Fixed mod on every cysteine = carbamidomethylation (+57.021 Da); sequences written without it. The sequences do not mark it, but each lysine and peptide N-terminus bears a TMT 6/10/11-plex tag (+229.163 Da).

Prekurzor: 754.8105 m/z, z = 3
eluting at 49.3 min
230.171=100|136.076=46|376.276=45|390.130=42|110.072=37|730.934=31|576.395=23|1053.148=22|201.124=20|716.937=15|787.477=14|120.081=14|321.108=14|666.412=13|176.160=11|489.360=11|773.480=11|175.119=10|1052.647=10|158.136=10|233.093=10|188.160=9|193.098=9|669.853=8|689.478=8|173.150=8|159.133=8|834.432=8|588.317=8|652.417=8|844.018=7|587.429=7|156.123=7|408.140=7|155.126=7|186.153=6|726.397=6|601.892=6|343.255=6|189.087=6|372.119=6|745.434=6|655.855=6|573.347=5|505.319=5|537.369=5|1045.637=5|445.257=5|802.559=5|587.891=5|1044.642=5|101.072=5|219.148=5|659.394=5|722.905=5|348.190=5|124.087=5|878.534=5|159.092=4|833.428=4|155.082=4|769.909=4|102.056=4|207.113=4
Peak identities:
ion	m/z
tag ion	230.171
y1	376.276
b6²⁺	730.934
y3	576.395
b7²⁺	787.477
b5²⁺	666.412
y2	489.360
y4	689.478
b8²⁺	844.018
b1	587.429
b4²⁺	601.892
b3²⁺	537.369
y5	802.559
b9-H2O²⁺	878.534
imm(E)	102.056
First choice: KKEEEELISLK
Estimated confidence: 99%
Alternative assignments: none found
Matched intensity: 37% | Bonds covered: 9 of 10 | Protein match: Troponin T, cardiac muscle (Tnnt2, P50752) | Residues: 127-137

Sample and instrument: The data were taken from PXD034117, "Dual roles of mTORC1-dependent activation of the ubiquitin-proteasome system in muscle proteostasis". Source organism: Mus musculus. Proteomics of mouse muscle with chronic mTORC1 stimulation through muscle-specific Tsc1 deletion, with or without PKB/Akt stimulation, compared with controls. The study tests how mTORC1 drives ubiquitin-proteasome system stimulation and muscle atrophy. Conditions of this sample: material: skeletal muscle. Cleavage enzyme: trypsin. Spectra were acquired on Q Exactive HF.